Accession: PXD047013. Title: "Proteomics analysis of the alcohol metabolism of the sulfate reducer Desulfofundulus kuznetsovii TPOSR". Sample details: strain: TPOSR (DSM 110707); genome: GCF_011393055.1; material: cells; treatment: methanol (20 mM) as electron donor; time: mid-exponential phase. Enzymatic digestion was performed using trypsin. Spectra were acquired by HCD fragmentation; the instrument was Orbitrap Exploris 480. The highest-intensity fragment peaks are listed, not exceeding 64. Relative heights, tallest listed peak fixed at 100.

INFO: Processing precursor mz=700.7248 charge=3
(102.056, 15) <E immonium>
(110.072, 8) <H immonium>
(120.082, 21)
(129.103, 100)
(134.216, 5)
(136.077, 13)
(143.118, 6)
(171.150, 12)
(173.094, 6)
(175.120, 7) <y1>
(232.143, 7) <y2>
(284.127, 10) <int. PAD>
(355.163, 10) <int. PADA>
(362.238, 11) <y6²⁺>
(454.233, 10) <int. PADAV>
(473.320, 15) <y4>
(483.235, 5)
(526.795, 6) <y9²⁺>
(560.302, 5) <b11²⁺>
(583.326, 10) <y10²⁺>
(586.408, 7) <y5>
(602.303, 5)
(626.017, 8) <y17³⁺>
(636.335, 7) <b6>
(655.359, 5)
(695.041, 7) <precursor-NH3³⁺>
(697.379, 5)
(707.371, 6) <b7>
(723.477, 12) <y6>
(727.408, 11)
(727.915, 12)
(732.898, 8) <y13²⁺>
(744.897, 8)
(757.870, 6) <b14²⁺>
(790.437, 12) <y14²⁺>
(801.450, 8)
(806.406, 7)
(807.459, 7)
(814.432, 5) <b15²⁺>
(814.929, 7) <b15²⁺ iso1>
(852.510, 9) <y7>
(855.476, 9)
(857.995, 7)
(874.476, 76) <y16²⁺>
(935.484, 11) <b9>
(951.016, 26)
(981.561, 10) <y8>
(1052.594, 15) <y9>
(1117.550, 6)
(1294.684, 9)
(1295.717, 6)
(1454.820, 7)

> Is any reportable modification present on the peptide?
Yes, modified as follows: cyclisation to pyroglutamate on the N-terminus.

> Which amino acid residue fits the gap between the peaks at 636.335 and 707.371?
Peak-to-peak difference 71.036; matches alanine (A), residue mass 71.037.

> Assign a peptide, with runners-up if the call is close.
(pyro)-QLKPADAVEIAEEHLLKGR
Assignment confidence: confident